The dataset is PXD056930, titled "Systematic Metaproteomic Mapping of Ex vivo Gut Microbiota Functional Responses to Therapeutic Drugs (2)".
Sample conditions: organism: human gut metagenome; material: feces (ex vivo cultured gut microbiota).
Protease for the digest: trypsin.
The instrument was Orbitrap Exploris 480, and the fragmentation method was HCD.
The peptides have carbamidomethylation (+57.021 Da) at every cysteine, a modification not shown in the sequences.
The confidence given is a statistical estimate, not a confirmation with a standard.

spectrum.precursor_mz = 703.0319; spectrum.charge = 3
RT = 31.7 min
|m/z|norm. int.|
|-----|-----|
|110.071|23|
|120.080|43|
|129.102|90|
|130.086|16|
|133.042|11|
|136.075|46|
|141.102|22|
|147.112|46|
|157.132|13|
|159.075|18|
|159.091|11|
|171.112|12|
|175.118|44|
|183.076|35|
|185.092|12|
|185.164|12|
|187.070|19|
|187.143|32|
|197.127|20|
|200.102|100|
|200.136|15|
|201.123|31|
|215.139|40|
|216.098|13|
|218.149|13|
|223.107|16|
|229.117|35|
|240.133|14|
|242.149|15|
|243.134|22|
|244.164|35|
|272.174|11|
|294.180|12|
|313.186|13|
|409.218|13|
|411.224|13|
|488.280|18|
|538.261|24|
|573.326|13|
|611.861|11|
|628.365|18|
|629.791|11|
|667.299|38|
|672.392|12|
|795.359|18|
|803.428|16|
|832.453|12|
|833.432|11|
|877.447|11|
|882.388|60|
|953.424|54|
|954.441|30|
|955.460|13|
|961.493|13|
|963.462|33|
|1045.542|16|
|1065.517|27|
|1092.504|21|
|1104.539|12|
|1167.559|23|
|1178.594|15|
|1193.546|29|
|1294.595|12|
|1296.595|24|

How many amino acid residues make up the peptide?
18 residues.

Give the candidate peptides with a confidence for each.
AQLELQKETLASQEESFR
P(correct): 0.90

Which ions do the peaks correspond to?
b2 200.102, y7 882.388, y8 953.424, y1 175.118, F immonium 120.080, y5 667.299, b2-NH3 183.076, y4 538.261, y11 1296.595, y10 1167.559, y6 795.359, b3 313.186, y3 409.218, y14++ 833.432